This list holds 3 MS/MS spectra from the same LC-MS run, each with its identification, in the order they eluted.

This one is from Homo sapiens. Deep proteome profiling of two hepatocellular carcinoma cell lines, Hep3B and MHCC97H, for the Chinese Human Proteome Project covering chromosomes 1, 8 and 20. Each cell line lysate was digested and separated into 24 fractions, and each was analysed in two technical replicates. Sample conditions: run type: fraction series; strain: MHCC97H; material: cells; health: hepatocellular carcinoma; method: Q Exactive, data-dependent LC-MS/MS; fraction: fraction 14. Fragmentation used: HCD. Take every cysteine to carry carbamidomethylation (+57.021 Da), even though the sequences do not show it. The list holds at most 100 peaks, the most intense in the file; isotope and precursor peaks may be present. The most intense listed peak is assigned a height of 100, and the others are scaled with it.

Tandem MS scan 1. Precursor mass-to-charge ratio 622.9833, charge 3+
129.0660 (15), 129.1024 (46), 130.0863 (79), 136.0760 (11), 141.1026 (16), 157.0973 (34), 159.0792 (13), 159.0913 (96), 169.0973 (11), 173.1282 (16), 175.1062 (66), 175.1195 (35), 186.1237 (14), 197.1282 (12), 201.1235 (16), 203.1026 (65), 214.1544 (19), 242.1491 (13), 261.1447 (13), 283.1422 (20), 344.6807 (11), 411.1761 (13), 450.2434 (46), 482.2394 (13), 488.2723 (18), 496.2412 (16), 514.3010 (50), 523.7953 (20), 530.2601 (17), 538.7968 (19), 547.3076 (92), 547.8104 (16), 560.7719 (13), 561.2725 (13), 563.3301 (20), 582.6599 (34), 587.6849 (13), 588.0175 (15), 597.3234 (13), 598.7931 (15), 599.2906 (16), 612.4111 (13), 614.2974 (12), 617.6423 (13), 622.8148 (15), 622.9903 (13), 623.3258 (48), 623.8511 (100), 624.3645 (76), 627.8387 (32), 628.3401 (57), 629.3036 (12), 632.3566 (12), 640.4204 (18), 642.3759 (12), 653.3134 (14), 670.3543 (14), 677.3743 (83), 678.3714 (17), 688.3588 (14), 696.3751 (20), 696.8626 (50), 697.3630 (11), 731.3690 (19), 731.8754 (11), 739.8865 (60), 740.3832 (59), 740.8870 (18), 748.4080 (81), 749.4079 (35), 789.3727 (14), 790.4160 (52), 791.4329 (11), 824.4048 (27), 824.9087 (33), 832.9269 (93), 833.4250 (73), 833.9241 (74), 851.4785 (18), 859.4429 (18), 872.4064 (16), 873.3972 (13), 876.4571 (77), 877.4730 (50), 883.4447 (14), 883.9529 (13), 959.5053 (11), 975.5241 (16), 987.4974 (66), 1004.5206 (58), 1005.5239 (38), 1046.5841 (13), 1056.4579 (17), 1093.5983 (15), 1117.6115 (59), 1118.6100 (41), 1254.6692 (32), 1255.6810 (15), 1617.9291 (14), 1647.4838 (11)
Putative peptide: TTWSHHLQQANIQFR - 99%
Monoisotopic mass: 1865.9285 Da; From protein: Cytoplasmic dynein 1 heavy chain 1 (DYNC1H1, Q14204); Protein's organism: Homo sapiens
Labelled peaks:
m/z 159.0913: Imm-W
m/z 175.1062: a2
m/z 175.1195: y1
m/z 203.1026: b2
m/z 214.1544: int(LQ-CO)
m/z 242.1491: int(LQ)
m/z 411.1761: int(WSH)
m/z 450.2434: y3
m/z 496.2412: b8^2
m/z 563.3301: y4
m/z 627.8387: y10^2
m/z 677.3743: y5
m/z 678.3714: y5 iso1
m/z 696.3751: y11^2
m/z 739.8865: y12^2
m/z 740.3832: y12^2 iso1
m/z 740.8870: y12^2 iso2
m/z 748.4080: y6
m/z 749.4079: y6 iso1
m/z 824.4048: y13-NH3^2
m/z 824.9087: y13-NH3^2 iso1
m/z 832.9269: y13^2
m/z 833.4250: y13^2 iso1
m/z 833.9241: y13^2 iso2
m/z 859.4429: y7-NH3
m/z 876.4571: y7
m/z 883.4447: y14^2
m/z 883.9529: y14^2 iso1
m/z 987.4974: y8-NH3
m/z 1004.5206: y8
m/z 1005.5239: y8 iso1
m/z 1117.6115: y9
m/z 1118.6100: y9 iso1
m/z 1254.6692: y10
m/z 1255.6810: y10 iso1

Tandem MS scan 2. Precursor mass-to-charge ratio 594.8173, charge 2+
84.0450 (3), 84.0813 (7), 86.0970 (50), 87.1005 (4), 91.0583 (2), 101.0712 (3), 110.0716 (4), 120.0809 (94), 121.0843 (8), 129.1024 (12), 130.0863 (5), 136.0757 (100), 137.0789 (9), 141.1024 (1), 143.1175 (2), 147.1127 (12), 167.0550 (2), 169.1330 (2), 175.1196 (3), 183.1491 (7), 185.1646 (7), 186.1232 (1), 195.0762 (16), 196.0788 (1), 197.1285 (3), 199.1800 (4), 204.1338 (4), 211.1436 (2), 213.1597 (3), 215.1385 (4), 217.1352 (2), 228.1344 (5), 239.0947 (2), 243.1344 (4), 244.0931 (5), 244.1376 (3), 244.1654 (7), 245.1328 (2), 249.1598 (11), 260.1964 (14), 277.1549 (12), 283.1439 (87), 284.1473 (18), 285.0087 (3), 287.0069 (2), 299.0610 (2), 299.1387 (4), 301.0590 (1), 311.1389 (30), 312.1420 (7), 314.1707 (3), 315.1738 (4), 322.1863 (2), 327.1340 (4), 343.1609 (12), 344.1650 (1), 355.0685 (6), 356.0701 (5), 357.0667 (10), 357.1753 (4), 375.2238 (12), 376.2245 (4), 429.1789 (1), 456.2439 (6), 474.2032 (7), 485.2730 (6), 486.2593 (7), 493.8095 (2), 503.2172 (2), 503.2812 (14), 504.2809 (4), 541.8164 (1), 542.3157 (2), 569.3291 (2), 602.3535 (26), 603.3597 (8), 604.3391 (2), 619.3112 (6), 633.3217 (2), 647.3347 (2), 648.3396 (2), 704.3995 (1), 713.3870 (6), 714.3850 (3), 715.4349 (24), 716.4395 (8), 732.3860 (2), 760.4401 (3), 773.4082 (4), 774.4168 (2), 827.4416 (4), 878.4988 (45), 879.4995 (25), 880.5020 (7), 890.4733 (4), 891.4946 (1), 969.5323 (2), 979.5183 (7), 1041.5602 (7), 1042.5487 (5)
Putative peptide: FYYLVQDLK - 99%
Monoisotopic mass: 1187.6227 Da
Labelled peaks:
m/z 84.0450: Imm-Q-NH3
m/z 84.0813: Imm-K-NH3
m/z 86.0970: Imm-L/I
m/z 87.1005: Imm-L/I iso1
m/z 101.0712: Imm-Q
m/z 120.0809: Imm-F
m/z 121.0843: Imm-F iso1
m/z 129.1024: y1-H2O
m/z 130.0863: y1-NH3
m/z 136.0757: Imm-Y
m/z 137.0789: Imm-Y iso1
m/z 147.1127: y1
m/z 185.1646: int(LV-CO)
m/z 213.1597: int(LV)
m/z 228.1344: int(VQ)
m/z 244.0931: int(QD)
m/z 249.1598: int(YL-CO)
m/z 260.1964: y2
m/z 277.1549: int(YL)
m/z 283.1439: a2
m/z 284.1473: a2 iso1
m/z 299.1387: int(YY-CO)
m/z 311.1389: b2
m/z 312.1420: b2 iso1
m/z 327.1340: int(YY)
m/z 343.1609: int(VQD)
m/z 344.1650: int(VQD) iso1
m/z 357.1753: int(QDL)
m/z 375.2238: y3
m/z 376.2245: int(YLV)
m/z 456.2439: int(LVQD)
m/z 474.2032: b3
m/z 485.2730: y4-H2O
m/z 486.2593: y4-NH3
m/z 503.2812: y4
m/z 504.2809: int(YLVQ)
m/z 602.3535: y5
m/z 603.3597: y5 iso1
m/z 715.4349: y6
m/z 716.4395: y6 iso1
m/z 878.4988: y7
m/z 879.4995: y7 iso1
m/z 880.5020: y7 iso2
m/z 1041.5602: y8

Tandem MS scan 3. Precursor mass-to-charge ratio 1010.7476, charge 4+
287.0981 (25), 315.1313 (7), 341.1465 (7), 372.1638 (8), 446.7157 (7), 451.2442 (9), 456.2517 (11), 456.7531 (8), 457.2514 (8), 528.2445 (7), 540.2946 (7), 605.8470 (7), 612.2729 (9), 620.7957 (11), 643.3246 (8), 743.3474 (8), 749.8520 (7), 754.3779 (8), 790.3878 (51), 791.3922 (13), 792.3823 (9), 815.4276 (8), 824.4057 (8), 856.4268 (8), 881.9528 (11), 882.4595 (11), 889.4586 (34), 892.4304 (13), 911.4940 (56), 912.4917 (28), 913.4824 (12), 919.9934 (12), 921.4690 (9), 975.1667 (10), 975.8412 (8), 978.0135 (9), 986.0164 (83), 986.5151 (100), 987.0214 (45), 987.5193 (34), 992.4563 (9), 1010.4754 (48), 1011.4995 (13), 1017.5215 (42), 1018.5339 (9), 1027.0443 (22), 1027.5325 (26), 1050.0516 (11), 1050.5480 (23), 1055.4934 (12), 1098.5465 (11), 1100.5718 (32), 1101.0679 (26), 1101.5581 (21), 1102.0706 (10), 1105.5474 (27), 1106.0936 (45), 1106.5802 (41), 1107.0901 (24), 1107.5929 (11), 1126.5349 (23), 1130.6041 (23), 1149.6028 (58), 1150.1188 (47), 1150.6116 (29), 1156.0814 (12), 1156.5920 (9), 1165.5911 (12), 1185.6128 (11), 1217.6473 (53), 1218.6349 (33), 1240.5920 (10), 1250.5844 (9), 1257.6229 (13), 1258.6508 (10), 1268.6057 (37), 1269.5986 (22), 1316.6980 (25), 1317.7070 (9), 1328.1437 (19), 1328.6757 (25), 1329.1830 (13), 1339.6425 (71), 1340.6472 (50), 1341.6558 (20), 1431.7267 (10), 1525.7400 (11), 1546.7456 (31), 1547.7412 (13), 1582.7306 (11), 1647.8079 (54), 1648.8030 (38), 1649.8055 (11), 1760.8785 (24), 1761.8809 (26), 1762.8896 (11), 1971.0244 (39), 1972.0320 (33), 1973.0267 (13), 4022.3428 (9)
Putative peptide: VNPSQTHNNLYAWGQETGAPILTDDVSLQVFMDHLK with an M+1 precursor - 90%
Monoisotopic mass: 4037.9582 Da; From protein: Protein transport protein Sec23B (SEC23B, Q15437); Protein's organism: Homo sapiens
Labelled peaks:
m/z 315.1313: int(GQE)
m/z 643.3246: y5
m/z 790.3878: y6
m/z 791.3922: y6 iso1
m/z 824.4057: y14^2
m/z 889.4586: y7
m/z 986.0164: y17^2
m/z 986.5151: y17^2 iso1
m/z 987.0214: y17^2 iso2
m/z 987.5193: y17^2 iso3
m/z 992.4563: b9
m/z 1017.5215: y8
m/z 1018.5339: y8 iso1
m/z 1050.0516: y19^2
m/z 1050.5480: y19^2 iso1
m/z 1100.5718: y20^2
m/z 1101.0679: y20^2 iso1
m/z 1105.5474: b10
m/z 1130.6041: y9
m/z 1156.0814: y21-H2O^2
m/z 1156.5920: y21-H2O^2 iso1
m/z 1217.6473: y10
m/z 1250.5844: b11-H2O
m/z 1257.6229: y23^2
m/z 1268.6057: b11
m/z 1269.5986: b11 iso1
m/z 1316.6980: y11
m/z 1317.7070: y11 iso1
m/z 1339.6425: b12
m/z 1340.6472: b12 iso1
m/z 1341.6558: b12 iso2
m/z 1431.7267: y12
m/z 1525.7400: b13
m/z 1546.7456: y13
m/z 1547.7412: y13 iso1
m/z 1582.7306: b14
m/z 1647.8079: y14
m/z 1648.8030: y14 iso1
m/z 1649.8055: y14 iso2
m/z 1760.8785: y15
m/z 1761.8809: y15 iso1
m/z 1762.8896: y15 iso2
m/z 1971.0244: y17
m/z 1972.0320: y17 iso1
m/z 1973.0267: y17 iso2